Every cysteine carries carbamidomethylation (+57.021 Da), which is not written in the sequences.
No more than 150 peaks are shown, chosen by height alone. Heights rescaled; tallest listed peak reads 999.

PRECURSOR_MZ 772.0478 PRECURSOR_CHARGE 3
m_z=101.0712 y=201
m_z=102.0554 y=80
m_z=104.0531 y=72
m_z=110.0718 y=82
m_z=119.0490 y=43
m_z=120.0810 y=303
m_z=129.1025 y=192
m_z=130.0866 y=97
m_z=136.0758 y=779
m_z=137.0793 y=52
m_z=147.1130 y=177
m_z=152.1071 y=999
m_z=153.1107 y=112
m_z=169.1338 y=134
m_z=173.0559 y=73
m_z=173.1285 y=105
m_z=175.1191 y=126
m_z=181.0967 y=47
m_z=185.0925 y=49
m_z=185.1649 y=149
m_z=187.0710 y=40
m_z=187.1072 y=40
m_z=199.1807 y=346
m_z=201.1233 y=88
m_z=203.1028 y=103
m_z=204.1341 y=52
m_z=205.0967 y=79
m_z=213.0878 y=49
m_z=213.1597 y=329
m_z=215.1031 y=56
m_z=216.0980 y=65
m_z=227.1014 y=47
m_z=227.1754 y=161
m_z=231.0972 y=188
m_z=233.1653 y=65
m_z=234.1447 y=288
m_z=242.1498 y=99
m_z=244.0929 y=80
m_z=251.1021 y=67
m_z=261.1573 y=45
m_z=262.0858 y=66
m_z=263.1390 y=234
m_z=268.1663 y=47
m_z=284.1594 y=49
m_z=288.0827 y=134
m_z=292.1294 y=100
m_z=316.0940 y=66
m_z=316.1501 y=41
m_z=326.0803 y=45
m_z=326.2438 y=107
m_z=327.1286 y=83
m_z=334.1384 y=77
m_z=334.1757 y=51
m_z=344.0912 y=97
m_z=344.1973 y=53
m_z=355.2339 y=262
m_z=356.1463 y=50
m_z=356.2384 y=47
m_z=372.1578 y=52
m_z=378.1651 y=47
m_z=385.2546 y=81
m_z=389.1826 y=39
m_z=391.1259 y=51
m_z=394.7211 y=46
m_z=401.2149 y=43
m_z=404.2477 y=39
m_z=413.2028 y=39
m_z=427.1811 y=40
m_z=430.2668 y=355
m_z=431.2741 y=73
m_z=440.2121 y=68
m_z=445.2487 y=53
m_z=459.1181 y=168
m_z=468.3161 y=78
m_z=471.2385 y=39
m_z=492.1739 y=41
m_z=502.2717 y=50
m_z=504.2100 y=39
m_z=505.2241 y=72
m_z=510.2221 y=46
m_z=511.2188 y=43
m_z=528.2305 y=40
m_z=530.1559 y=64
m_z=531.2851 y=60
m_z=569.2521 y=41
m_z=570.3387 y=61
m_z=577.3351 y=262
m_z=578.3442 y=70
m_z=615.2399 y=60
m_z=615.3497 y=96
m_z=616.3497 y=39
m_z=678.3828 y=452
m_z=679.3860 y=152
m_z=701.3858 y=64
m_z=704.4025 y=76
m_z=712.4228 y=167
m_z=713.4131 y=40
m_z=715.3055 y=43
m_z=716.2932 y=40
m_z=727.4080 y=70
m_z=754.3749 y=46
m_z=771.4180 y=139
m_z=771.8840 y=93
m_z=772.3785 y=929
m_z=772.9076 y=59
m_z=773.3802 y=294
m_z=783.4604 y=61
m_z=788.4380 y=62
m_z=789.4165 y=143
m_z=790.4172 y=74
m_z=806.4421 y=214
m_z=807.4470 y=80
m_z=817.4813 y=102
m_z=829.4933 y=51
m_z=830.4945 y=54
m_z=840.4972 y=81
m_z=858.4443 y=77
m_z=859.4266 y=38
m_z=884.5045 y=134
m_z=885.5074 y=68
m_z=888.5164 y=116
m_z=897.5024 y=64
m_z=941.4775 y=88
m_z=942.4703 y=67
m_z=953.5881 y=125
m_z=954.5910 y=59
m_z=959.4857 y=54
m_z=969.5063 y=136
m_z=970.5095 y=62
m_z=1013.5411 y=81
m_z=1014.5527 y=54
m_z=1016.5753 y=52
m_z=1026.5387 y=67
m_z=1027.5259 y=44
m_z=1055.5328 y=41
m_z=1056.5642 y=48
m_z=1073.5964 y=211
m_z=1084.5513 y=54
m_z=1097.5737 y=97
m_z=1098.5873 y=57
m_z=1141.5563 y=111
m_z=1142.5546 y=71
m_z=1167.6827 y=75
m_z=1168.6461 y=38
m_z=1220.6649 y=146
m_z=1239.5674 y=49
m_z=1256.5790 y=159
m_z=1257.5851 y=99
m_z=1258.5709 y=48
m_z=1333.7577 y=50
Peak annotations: Imm-Q at 101.0712, Imm-E at 102.0554, Imm-M at 104.0531, Imm-F at 120.0810, y(1)-H2O+ at 129.1025, y(1)-NH3+ at 130.0866, Imm-Y at 136.0758, Imm-Y isotope at 137.0793, y(1)+ at 147.1130, a(2)+ at 199.1807, b(2)+ at 227.1754, y(2)+ at 234.1447, int. DGD at 288.0827, int. TVD at 316.1501, b(3)+ at 355.2339, b(3)+ isotope at 356.2384, int. QLM[+15.9949] at 389.1826, int. M[+15.9949]NE at 391.1259, y(6)-H2O++ at 394.7211, y(3)+ at 430.2668, y(3)+ isotope at 431.2741, b(4)+ at 468.3161, int. M[+15.9949]NET at 492.1739, int. IQLM[+15.9949] at 502.2717, int. LM[+15.9949]NE at 504.2100, y(4)+ at 577.3351, b(5)+ at 615.3497, b(5)+ isotope at 616.3497, y(5)+ at 678.3828, y(5)+ isotope at 679.3860, y(6)-H2O+ at 788.4380, y(6)-NH3+ at 789.4165, y(6)-NH3+ isotope at 790.4172, y(6)+ at 806.4421, y(6)+ isotope at 807.4470, b(7)+ at 858.4443, b(8)-H2O+ at 941.4775, b(8)+ at 959.4857, y(7)+ at 969.5063, y(7)+ isotope at 970.5095, y(9)+ at 1141.5563, y(9)+ isotope at 1142.5546, y(10)+ at 1256.5790, y(10)+ isotope at 1257.5851
Candidates, best first:
  LIQLM[+15.9949]NETVDGDYQTFK[+68.0262]SK (99%)
Mods: oxidation on M5 and crotonylation on K17; Formula: C102H160N24O35S; Monoisotopic mass: 2313.1199 Da; Cleavages seen: 15 of 18; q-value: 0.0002; Protein: Pyruvate dehydrogenase E1 component (aceE, P0AFG9); Protein's organism: Escherichia coli; Observed mass: 2313.122 Da; Residues the ladder does not order: N6-E7, G11-D12

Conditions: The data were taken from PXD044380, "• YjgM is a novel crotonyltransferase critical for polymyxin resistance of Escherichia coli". The sample was sourced from Escherichia coli. Recorded for this sample: material: whole-cell protein; genotype: wild type; extract: crotonyl-lysine peptide enrichment. Digest: trypsin. Measured on Q Exactive (HCD).